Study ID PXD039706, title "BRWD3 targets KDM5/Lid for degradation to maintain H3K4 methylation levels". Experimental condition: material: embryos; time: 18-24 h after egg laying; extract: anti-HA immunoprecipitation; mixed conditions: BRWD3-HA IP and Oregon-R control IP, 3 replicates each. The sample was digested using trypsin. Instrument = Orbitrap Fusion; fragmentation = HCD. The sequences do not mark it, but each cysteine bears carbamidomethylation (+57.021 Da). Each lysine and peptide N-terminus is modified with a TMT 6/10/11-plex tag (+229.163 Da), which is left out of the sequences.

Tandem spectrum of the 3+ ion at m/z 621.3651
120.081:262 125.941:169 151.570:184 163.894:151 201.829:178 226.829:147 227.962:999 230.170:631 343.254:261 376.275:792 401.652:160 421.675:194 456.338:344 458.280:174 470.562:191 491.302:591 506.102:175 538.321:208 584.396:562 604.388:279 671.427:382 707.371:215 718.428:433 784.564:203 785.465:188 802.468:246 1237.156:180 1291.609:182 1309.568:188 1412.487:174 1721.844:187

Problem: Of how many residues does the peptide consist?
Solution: 12 residues.

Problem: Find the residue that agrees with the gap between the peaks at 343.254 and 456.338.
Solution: Observed difference: 113.084. Matching residue: leucine or isoleucine (L/I). Residue mass: 113.084.

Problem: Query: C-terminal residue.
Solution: K = lysine.

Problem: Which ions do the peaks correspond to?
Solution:
mz,ion
376.275,y1
230.170,intact tag
491.302,y2
584.396,b3
718.428,y4
671.427,b4
456.338,b2
604.388,y3
343.254,b1
802.468,b5

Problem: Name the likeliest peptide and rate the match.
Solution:
#1 LLQSMTQLNLDK (0.99)

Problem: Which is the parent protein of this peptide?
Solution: GH07821p (mRpS22, Q9VAY9), residues 51 to 62.

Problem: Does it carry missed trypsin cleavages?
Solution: Missed sites: 0.

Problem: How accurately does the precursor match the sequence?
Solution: Theoretical m/z 621.3656; mass error -0.7 ppm.